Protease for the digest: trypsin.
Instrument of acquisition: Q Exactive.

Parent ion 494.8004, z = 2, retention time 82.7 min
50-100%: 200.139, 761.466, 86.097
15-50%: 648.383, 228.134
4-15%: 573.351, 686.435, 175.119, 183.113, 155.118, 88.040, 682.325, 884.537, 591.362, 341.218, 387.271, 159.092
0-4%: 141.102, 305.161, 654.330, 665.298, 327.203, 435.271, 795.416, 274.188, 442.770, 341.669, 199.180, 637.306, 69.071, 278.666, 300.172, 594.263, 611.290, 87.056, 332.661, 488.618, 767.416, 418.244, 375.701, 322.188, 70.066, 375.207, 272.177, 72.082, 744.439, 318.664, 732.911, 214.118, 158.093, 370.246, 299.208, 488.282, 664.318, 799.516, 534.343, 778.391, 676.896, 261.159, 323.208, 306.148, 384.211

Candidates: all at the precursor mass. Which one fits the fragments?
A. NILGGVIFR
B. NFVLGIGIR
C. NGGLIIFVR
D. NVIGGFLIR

NILGGVIFR (A).

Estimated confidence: 99%
Matched peaks: 72.082 (imm. V) | 86.097 (imm. L/I) | 87.056 (a1) | 158.093 (y1-NH3) | 175.119 (y1) | 200.139 (a2) | 214.118 (int(GGV)) | 228.134 (b2) | 261.159 (int(IF)) | 305.161 (y2-NH3) | 322.188 (y2) | 323.208 (b3-H2O) | 327.203 (int(LGGV)) | 341.218 (b3) | 418.244 (y3-NH3) | 435.271 (y3) | 534.343 (y4) | 591.362 (y5) | 648.383 (y6) | 744.439 (y7-NH3) | 761.466 (y7)